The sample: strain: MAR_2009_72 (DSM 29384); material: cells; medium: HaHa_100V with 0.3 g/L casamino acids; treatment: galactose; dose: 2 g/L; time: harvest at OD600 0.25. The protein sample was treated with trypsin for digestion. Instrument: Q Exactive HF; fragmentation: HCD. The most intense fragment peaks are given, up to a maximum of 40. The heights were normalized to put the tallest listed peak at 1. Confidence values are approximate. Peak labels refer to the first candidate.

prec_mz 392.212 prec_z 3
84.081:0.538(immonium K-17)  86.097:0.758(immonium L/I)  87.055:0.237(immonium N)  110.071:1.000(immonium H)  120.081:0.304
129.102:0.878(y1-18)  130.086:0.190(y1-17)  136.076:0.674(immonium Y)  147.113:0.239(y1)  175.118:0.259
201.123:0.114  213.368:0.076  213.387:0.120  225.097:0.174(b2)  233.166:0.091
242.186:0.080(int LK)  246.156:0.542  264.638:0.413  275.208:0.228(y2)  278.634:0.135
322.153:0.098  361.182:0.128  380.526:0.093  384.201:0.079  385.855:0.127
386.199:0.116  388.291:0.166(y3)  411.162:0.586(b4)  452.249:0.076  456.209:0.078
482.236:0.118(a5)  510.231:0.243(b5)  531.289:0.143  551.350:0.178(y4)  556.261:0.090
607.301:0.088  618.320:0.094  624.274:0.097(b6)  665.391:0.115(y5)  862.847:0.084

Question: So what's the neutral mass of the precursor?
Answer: 1173.614 Da, from (m/z − 1.00728) × 3.

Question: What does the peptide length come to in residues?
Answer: Residues: 10.

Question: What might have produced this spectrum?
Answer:
1. HSEGVNYLKK - 99%
Probably co-isolated: FRDHSGIDAR [z=3] - y1 175.12, y2 246.16, y3 361.18, y5 531.29, b4 556.26, y6 618.32